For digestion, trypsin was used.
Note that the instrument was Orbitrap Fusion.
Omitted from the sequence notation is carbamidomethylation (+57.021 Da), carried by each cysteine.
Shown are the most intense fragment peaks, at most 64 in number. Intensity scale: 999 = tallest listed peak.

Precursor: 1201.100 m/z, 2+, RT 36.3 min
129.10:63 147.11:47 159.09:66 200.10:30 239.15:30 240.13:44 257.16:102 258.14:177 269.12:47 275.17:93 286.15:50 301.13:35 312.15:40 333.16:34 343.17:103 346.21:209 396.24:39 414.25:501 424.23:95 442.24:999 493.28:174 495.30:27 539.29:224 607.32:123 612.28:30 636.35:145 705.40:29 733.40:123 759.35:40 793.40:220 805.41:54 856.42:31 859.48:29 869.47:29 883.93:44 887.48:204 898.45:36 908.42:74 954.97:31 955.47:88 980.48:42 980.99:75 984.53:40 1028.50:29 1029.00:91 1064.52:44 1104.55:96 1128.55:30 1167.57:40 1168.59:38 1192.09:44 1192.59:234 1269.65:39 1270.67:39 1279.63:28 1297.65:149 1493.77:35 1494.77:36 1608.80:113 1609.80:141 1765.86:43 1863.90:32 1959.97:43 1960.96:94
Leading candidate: ERGVPPPPGPPSEPVDWNFAQK, 99%
Mods: none
Chemical formula: C110H161N29O32
Calculated monoisotopic mass: 2400.1862 Da
Share of listed intensity explained: 89%
Cleavages seen: 16 of 21
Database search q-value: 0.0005
From protein: Kinesin-like protein KIF1C (KIF1C, O43896)
Location: 608-629
Precursor neutral mass: 2400.185 Da
Order not fixed by the main ion series: E1-R2, P8-G9, P11-E13, P14-V15
Fragment matches: 129.10: y1-H2O, 147.11: y1, 159.09: Imm-W, 200.10: int(AQ), 257.16: y2-H2O, 258.14: y2-NH3, 269.12: b2-NH3, 275.17: y2, 286.15: b2, 301.13: int(WN), 312.15: int(PVD), 333.16: int(NFA), 343.17: b3, 346.21: y3, 414.25: a4, 424.23: b4-H2O, 442.24: b4, 493.28: y4, 539.29: b5, 607.32: y5, 612.28: int(PVDWN), 636.35: b6, 705.40: a7, 733.40: b7, 759.35: int(PVDWNF), 793.40: y6, 859.48: a9, 869.47: b9-H2O, 887.48: b9, 908.42: y7, 954.97: b18^2+, 980.48: y18^2+, 980.99: y18^2+ isotope, 984.53: b10, 1028.50: b19^2+, 1104.55: y9, 1192.09: precursor-H2O^2+, 1192.59: precursor-NH3^2+, 1269.65: a13, 1279.63: b13-H2O, 1297.65: b13, 1493.77: b15, 1494.77: b15 isotope, 1608.80: b16, 1609.80: b16 isotope, 1765.86: y16, 1959.97: y18, 1960.96: y18 isotope